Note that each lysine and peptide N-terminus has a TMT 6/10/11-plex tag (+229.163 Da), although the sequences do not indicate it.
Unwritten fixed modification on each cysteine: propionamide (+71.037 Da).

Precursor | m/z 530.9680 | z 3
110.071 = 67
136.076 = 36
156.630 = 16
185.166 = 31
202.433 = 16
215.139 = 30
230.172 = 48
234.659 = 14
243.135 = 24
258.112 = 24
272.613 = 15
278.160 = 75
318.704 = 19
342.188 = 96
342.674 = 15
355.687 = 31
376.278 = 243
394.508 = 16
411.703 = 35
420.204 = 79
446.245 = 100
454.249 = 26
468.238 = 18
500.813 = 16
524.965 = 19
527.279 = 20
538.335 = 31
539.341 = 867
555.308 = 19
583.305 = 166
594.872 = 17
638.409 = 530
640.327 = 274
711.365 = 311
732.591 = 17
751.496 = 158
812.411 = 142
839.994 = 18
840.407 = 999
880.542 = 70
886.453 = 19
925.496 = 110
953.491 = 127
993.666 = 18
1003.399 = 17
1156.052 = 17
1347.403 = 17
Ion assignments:
110.071 → imm H
136.076 → imm Y
215.139 → int(EI-CO)
230.172 → tag ion
243.135 → int(EI)
376.278 → y1
411.703 → b6-H2O(2+)
446.245 → b2
524.965 → p-H2O(3+)
539.341 → y2
555.308 → a3
583.305 → b3
638.409 → y3
640.327 → b4
711.365 → b5
751.496 → y4
812.411 → a6
840.407 → b6
880.542 → y5
925.496 → a7
953.491 → b7
Proposed peptide: TDHGAEIVYK (99%)
Mods: only the fixed ones
Elemental formula: C66[13C]8H117N15[15N]2O21
Calculated mass: 1589.8819 Da
Precursor error: +0.2 ppm
Explained intensity: 86%
Bond coverage: 8 of 9
Protein: Microtubule-associated protein tau (Mapt, P10637)
Location: 678-687
Neutral mass: 1589.882 Da

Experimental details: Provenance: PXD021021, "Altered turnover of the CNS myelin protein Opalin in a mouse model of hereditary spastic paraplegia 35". This sample is of Mus musculus origin. The sample: material: brain myelin; mixed conditions: wild type and FA2H knockout at 6, 13 and 17 months. Proteolysis was carried out with trypsin. The mass spectrometer was LTQ Orbitrap Velos. The peak lists were processed by MaxQuant, which moves fragments of known charge to their 1+ m/z.